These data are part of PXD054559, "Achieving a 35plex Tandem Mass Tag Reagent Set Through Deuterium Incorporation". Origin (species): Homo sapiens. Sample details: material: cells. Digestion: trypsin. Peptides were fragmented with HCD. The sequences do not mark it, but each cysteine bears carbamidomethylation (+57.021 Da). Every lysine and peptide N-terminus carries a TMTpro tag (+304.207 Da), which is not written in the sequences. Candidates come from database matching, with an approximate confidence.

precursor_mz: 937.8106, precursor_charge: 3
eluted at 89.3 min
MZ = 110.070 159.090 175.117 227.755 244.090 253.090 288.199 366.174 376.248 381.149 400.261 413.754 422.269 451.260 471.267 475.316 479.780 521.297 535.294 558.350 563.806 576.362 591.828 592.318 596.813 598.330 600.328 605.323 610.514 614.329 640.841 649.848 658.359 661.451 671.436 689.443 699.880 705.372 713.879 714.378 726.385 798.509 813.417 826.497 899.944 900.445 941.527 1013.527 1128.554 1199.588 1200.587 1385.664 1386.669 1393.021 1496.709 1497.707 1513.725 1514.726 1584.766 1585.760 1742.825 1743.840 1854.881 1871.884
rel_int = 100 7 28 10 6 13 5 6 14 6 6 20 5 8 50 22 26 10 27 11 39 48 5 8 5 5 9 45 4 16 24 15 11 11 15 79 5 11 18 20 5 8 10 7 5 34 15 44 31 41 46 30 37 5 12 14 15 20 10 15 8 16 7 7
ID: AVTLHDQGTAQWADLSSQFYLR [fairly confident, 90%]
Modifications: only the fixed ones
Chemical formula: C120[13C]7H192N32[15N]2O38
Theoretical neutral mass: 2810.4312 Da
Precursor mass error: -7.6 ppm
Explained intensity: 90%
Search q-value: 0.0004
Source protein: Ubiquitin-like modifier-activating enzyme 1 (UBA1, P22314)
Position in protein: 98-119
Species: Homo sapiens
Observed mass: 2810.410 Da
Stretches of unproven order: none
Peak annotations: 110.070 = immonium H; 159.090 = immonium W; 175.117 = y1; 244.090 = int DQ; 253.090 = int HD; 288.199 = y2; 366.174 = int LHD; 376.248 = b1; 381.149 = int HDQ; 413.754 = b5^2; 451.260 = y3; 471.267 = b6^2; 475.316 = b2; 535.294 = b7^2; 558.350 = b3-H2O; 563.806 = b8^2; 576.362 = b3; 598.330 = y4; 605.323 = b9-H2O^2; 614.329 = b9^2; 640.841 = b10-H2O^2; 649.848 = b10^2; 661.451 = a4; 671.436 = b4-H2O; 689.443 = b4; 705.372 = b11-NH3^2; 713.879 = b11^2; 714.378 = b11^2 13C; 726.385 = y5; 798.509 = a5; 813.417 = y6; 826.497 = b5; 899.944 = b14^2; 900.445 = y7; 941.527 = b6; 1013.527 = y8; 1128.554 = y9; 1199.588 = y10; 1200.587 = y10 13C; 1385.664 = y11; 1386.669 = y11 13C; 1496.709 = y12-NH3; 1497.707 = y12-NH3 13C; 1513.725 = y12; 1514.726 = y12 13C; 1584.766 = y13; 1585.760 = y13 13C; 1742.825 = y15; 1743.840 = y15 13C